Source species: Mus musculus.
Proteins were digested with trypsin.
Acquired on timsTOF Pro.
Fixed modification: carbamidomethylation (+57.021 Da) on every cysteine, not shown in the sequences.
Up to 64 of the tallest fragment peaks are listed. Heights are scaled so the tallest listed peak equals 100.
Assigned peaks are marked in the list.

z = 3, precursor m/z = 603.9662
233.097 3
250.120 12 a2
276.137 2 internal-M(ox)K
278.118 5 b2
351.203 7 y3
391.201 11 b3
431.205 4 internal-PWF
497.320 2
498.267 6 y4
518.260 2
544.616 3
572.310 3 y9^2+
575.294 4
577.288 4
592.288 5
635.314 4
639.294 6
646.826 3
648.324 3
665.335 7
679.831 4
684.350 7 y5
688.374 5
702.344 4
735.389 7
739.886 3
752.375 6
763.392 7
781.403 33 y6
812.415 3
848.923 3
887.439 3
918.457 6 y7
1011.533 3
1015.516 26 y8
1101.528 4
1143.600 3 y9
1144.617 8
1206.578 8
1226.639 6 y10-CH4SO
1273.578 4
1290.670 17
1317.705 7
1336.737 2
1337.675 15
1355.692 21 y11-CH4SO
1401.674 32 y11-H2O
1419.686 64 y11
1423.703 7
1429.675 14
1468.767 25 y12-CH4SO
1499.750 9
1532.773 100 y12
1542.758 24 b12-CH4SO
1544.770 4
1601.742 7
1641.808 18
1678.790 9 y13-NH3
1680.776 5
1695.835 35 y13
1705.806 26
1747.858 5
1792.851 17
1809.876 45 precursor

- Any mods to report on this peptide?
  Yes. Mods: oxidation on M5.

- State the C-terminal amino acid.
  Lysine [K].

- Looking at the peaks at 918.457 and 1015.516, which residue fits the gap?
  Gap: 97.059 | Match: proline (P) | Residue mass: 97.053

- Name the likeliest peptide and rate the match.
  NYIEM(ox)KPHPWFFGK
Match probability: 99%

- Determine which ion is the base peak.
  The identity of the m/z 1532.773 peak is y12: the last 12 residues (IEMKPHPWFFGK), charge 1+.